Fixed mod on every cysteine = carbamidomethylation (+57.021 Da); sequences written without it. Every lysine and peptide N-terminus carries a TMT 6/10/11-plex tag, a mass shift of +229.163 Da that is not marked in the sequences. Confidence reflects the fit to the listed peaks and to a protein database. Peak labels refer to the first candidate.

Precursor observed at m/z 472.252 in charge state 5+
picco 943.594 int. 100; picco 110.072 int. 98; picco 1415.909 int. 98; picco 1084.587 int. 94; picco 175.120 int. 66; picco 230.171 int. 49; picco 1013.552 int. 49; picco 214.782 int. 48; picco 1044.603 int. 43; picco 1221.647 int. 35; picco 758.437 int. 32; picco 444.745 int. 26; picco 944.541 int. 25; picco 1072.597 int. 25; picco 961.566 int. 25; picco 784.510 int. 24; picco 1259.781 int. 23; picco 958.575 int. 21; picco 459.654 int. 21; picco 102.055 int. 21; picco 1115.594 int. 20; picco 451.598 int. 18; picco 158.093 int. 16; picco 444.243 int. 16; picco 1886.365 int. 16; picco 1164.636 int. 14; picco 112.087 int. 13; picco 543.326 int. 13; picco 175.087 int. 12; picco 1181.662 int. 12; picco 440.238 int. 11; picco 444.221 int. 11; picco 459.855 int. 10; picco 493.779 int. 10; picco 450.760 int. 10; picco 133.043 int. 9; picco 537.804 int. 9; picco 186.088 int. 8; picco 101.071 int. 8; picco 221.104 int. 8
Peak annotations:
175.120  y(1) +R
543.326  y(5)
1013.552  y(9)
1084.587  y(10) +A
1221.647  y(11) +H
158.093  y(1)-NH3
784.510  b(3)-CH4SO
944.541  b(4)-CH4SO
1072.597  b(5)-CH4SO
101.071  immonium Q
102.055  immonium E
110.072  immonium H
112.087  immonium R-NH3
133.043  immonium C(cam)
230.171  tag ion
Suggested sequence: M[+15.9949]KNCQHANAERPTVAR 90%
Modified residues: oxidation on M1
Formula: C91[13C]8H167N31[15N]2O29S2
Bonds covered: 5 of 15
From protein: U3 small nucleolar RNA-associated protein 18 homolog (UTP18, Q9Y5J1)
Residues: 238-253
Protein's organism: Homo sapiens
Observed mass: 2356.224 Da

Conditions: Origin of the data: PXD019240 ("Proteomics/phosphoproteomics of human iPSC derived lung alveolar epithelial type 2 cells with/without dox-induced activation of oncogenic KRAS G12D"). Biological source: Homo sapiens. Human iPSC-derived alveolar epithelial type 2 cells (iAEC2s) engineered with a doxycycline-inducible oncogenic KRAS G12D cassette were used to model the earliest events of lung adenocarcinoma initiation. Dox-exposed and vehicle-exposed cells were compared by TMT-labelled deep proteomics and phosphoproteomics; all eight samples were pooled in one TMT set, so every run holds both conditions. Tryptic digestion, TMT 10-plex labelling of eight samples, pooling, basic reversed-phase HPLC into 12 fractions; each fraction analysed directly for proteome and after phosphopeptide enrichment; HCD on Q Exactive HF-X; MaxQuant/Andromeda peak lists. Sample details: strain: iPSC line with NKX2-1 GFP and SFTPC tdTomato reporters; material: iPSC-derived alveolar epithelial type 2 cells; genotype: doxycycline-inducible KRAS G12D in AAVS1; extract: whole proteome; tmt mix: doxycycline vs vehicle. The proteins had been digested by trypsin. Spectrometer: Q Exactive HF-X. Charge deconvolution was applied to those fragments whose charge was readable.